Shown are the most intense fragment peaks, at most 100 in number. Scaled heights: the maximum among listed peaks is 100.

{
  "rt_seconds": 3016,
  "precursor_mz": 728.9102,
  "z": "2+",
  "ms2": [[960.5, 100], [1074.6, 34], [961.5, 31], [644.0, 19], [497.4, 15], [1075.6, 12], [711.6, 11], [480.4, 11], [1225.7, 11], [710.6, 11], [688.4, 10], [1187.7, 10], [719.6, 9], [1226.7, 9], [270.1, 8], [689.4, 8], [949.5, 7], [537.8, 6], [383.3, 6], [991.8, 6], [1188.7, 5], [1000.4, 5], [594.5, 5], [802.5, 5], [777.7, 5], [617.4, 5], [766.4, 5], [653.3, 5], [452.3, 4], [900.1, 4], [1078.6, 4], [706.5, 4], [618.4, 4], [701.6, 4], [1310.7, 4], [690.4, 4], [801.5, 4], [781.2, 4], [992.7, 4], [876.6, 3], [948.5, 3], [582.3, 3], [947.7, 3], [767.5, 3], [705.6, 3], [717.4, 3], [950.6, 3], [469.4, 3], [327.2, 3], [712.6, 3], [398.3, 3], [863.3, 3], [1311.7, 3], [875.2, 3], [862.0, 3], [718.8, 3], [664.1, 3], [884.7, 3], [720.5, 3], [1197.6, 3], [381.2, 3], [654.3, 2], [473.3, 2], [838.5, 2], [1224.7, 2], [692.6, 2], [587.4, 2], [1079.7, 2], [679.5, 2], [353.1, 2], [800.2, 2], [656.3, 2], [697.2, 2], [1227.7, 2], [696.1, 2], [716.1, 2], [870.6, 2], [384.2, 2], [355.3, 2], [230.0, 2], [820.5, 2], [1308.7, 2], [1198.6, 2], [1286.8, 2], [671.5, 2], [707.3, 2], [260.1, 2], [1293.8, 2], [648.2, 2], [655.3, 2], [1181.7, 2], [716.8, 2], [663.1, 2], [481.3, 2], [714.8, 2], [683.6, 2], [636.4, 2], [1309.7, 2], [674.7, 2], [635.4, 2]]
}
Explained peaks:
- 270.1: b_3
- 355.3: a_4
- 383.3: b_4
- 469.4: a_5
- 473.3: y_4
- 480.4: b_5-NH3
- 481.3: b_5-NH3 M+1
- 497.4: b_5
- 537.8: y_9²⁺
- 587.4: y_5
- 644.0: y_11²⁺
- 706.5: b_7-NH3
- 707.3: b_7-NH3 M+1
- 717.4: y_6-NH3
- 719.6: prec-H2O²⁺
- 870.6: b_8
- 960.5: y_8
- 961.5: y_8 M+1
- 1074.6: y_9
- 1075.6: y_9 M+1
- 1187.7: y_10
- 1188.7: y_10 M+1
- 1197.6: b_11
- 1198.6: b_11 M+1
- 1286.8: y_11
- 1310.7: b_12
- 1311.7: b_12 M+1
Putative peptide: AVVLNPEFNNVIK (near certain, 99%)
Modifications: none
Molecular formula: C67H109N17O19
Monoisotopic mass: 1455.8086 Da
Matched intensity: 54%
Precursor neutral mass: 1455.806 Da

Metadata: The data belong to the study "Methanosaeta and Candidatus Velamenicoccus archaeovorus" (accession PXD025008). Metaproteomics of a methanogenic limonene-degrading enrichment culture containing Methanosaeta and the Omnitrophica (OP3) epibiont Candidatus Velamenicoccus archaeovorus, to study its predatory metabolism. Two replicate cultures were split by differential centrifugation into three cell fractions (10kS cells, 100S aggregates, 100S cells), each separated by SDS-PAGE into 10 gel slices. Sample conditions: run type: fraction series; organism: Methanosaeta and Candidatus Velamenicoccus archaeovorus (enrichment culture); material: cells; medium: methanogenic medium with limonene as carbon source; extract: 10 000 S pellet (10kS cells); fraction: gel slice 02. Digestion: trypsin. Spectra from LTQ Orbitrap Velos, fragmentation method CID. MS2 resolution: low (0.5 m/z tolerance).